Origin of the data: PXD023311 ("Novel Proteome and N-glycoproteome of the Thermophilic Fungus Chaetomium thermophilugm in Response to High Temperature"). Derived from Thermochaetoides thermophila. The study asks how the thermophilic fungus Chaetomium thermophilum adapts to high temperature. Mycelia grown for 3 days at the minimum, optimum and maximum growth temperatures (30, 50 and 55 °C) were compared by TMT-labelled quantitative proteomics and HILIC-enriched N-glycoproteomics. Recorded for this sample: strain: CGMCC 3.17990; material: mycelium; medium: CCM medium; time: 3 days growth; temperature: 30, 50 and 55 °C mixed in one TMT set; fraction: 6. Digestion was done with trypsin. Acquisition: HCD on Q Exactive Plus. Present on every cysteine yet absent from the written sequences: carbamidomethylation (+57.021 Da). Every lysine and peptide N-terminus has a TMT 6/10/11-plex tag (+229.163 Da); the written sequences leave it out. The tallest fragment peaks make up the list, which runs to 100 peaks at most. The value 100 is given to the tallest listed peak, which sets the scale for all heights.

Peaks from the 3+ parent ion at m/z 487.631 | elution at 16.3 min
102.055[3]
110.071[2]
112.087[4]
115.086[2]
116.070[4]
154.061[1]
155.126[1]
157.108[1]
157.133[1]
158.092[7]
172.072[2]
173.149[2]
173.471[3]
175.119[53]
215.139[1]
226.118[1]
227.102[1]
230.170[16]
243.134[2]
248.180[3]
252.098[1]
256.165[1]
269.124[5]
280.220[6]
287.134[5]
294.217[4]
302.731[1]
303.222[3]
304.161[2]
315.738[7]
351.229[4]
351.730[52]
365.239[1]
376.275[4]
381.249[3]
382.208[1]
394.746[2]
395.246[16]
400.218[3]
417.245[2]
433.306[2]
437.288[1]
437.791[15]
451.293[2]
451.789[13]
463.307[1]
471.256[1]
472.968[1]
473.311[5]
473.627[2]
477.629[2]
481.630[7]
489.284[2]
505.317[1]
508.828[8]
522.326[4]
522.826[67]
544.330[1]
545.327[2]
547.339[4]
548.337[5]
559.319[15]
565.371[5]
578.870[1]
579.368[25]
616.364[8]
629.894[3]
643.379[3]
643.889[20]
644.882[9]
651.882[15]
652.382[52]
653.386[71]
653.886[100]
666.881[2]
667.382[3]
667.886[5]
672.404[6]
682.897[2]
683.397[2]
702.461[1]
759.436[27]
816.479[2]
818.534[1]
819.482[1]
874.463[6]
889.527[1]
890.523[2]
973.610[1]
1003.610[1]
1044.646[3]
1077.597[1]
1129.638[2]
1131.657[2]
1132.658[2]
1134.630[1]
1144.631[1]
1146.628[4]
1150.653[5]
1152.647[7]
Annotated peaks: {"y1": 175.119, "y2": 304.161, "y3": 417.245, "y5": 559.319, "y6": 672.404, "y7": 759.436, "y8": 874.463, "b1^2": 294.217, "b2": 702.461, "b2^2": 351.730, "b3^2": 395.246, "b4^2": 451.789, "b5": 973.610, "b6": 1044.646, "b6^2": 522.826, "b7^2": 579.368, "b8^2": 643.889, "y1-18": 157.108, "y1-17": 158.092, "y2-17": 287.134, "y3-17": 400.218, "y4-17": 471.256, "prec-18^3": 481.630, "int. LE-28": 215.139, "int. LE": 243.134, "int. IAA": 256.165, "immonium E": 102.055, "immonium R-17": 112.087, "whole tag": 230.170}
Best match: KDSIAALER [0.99]
Mods: only the fixed ones
Formula: C58[13C]8H115N15[15N]2O19
Share of listed intensity explained: 46%
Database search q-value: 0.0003
From protein: Putative calcium ion binding protein (CTHT_0015240, G0S1Y0)
Location: 1230-1238
Neutral mass: 1459.871 Da
Residues whose order the peaks leave open: none